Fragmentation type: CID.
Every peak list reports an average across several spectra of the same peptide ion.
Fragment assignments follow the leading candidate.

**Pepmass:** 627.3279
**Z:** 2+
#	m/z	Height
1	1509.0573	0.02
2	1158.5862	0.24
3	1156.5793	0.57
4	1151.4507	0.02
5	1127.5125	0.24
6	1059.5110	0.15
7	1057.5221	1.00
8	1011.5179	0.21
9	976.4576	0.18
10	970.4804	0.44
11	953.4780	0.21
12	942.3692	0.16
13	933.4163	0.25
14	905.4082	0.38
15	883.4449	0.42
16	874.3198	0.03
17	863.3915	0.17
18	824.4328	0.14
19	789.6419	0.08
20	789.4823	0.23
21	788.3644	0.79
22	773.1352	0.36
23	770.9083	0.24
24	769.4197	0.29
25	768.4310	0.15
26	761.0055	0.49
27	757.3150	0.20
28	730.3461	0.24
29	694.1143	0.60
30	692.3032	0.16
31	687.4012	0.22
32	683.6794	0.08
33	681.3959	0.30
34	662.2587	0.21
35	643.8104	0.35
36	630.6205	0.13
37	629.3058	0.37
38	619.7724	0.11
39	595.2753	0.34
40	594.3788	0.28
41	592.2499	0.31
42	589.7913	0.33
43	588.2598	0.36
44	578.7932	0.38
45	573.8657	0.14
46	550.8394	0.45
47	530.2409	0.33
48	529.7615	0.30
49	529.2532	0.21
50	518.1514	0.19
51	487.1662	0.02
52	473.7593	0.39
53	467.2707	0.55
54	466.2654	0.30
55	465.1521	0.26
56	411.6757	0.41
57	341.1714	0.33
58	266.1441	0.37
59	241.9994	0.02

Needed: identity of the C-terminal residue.
Residue: arginine (R).

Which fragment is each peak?
466.27 → y4
594.38 → y5 +K
681.40 → y6 +S
768.43 → y7 +S
883.44 → y8 +D
970.48 → y9 +S
1057.52 → y10 +S
529.25 → y10^2
1156.58 → y11 +V
578.79 → y11^2
788.36 → b8
953.48 → y9-17
266.14 → b3-18

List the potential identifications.
  PVSSDSSKPPPR (confident, 99%)

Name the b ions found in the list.
b8.

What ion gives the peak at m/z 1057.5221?
m/z 1057.5221 is assigned as y10, that is, the last 10 residues (SSDSSKPPPR), charge 1+.

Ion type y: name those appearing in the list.
y4, y5, y6, y7, y8, y9, y10 and y11.